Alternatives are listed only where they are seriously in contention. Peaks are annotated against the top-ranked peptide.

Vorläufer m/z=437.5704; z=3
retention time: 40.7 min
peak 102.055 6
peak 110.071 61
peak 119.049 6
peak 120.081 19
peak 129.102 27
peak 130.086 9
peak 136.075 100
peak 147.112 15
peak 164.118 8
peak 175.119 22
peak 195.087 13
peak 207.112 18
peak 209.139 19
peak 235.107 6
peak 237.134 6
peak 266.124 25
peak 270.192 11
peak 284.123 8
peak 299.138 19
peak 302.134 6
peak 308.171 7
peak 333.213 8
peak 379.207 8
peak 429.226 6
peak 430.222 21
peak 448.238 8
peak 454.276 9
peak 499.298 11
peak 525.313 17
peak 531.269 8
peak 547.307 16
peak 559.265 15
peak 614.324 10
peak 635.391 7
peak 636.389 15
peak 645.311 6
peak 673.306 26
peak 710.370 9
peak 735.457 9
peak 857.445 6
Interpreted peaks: {"y1 +K": 147.112, "y4 +GHL": 454.276, "y5 +A": 525.313, "b2 +RL": 270.192, "b3 +C(cam)": 430.222, "b4 +E": 559.265, "b5 +N": 673.306, "y1-18": 129.102, "y1-17": 130.086, "a4": 531.269, "a5": 645.311, "AGH internal": 266.124, "GHL internal": 308.171, "IAGH internal": 379.207, "imm. E": 102.055, "imm. H": 110.071}
Rank 1: RLC(cam)ENIAGHLK
Estimated confidence: 0.99
Mods: carbamidomethylation on C3
Share of listed intensity explained: 43%
Cleavages seen: 7 of 10
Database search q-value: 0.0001
Stretches of unproven order: R1-L2, G8-L10

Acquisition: Organisms in this study: Mycobacterium tuberculosis and Homo sapiens. Experimental condition: extract: FASP tryptic digest. Proteins were subjected to digestion with trypsin. The peptide ions were fragmented by HCD; the mass spectrometer was Q Exactive.